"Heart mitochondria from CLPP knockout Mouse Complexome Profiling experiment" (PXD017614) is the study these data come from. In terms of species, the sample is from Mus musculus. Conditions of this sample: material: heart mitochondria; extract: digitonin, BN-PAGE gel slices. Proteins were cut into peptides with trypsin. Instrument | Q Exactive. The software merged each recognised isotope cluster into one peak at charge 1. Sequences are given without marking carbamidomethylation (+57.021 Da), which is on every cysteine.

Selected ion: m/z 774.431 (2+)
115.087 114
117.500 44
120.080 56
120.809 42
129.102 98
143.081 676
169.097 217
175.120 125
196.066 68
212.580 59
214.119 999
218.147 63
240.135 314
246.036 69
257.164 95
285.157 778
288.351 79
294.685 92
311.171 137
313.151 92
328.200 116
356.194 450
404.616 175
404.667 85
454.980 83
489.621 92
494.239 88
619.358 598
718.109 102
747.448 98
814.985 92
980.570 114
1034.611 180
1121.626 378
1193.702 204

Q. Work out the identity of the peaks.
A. 175.120 = y1 | 619.358 = y5 | 747.448 = y6 | 1034.611 = y9 | 1121.626 = y10 | 143.081 = b2 | 214.119 = b3 | 285.157 = b4 | 356.194 = b5 | 115.087 = a2 | 257.164 = a4 | 328.200 = a5 | 120.080 = imm(F)

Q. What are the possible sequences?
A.
* AAAAAASTSVKPIFSR (99%)

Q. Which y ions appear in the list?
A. y1, y5, y6, y9 and y10.

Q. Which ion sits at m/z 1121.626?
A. The signal at m/z 1121.626 is annotated y10: the last 10 residues (STSVKPIFSR), charge 1+.

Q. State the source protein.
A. NADH dehydrogenase [ubiquinone] 1 alpha subcomplex subunit 6 (Ndufa6, Q9CQZ5), residues 11 to 26.

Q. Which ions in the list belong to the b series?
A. b2, b3, b4 and b5.